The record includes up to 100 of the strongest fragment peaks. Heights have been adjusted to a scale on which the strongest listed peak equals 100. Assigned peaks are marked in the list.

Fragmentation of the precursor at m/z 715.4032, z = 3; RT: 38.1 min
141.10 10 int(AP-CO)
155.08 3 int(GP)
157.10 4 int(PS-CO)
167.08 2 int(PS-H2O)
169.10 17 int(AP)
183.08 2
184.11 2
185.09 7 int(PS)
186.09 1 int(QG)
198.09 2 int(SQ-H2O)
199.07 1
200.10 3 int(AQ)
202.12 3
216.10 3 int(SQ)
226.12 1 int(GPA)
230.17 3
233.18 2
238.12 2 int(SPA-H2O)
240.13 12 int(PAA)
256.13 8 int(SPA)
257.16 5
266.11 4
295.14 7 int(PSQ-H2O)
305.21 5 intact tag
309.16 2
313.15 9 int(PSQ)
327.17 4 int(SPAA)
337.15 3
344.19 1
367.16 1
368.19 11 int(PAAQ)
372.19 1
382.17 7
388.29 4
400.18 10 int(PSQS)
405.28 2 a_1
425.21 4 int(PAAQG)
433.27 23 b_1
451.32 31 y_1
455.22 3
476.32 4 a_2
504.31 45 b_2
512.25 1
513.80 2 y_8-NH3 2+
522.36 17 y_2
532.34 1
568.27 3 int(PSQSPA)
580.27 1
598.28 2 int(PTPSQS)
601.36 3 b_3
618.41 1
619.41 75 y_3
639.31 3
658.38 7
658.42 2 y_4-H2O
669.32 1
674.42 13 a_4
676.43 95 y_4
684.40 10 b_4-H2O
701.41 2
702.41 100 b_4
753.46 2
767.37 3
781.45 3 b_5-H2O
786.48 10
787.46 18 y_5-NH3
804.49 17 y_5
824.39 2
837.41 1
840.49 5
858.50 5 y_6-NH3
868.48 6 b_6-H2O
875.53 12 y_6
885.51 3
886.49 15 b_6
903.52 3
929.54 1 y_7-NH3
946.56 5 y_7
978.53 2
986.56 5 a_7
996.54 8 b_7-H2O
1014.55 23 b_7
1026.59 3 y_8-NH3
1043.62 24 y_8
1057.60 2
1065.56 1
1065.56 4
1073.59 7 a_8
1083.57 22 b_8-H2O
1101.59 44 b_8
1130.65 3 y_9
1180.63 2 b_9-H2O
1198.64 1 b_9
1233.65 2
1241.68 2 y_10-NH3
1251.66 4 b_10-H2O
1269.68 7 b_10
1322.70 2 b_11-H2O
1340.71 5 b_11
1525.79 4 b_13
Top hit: (+304.21)-QAPTPSQSPAAQGPAK(+304.21), confident
PTMs: a TMTpro tag on the N-terminus and a TMTpro tag on K16 | Chemical formula: C81[13C]14H156N22[15N]4O29 | Calculated mass: 2143.1883 Da | Explained intensity: 89% | Bond coverage: 14 of 15 | Protein: Protein piccolo (Pclo, Q9JKS6) | Protein positions: 917-932 | Organism: Rattus norvegicus | Neutral mass: 2143.188 Da | Residues whose order the peaks leave open: P5-S6

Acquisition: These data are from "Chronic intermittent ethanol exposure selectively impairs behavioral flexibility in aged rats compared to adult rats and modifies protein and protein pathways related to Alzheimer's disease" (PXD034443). The specimen is from Rattus norvegicus. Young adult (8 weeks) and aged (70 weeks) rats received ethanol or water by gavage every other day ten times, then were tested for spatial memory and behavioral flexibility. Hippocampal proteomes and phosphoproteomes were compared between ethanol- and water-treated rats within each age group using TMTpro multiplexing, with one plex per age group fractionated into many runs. Sample conditions: material: hippocampus; time: aged (70 weeks old at start); tmt mix: ethanol gavage and water gavage rats; fraction: 2. Protease used: trypsin. Measured on Q Exactive HF.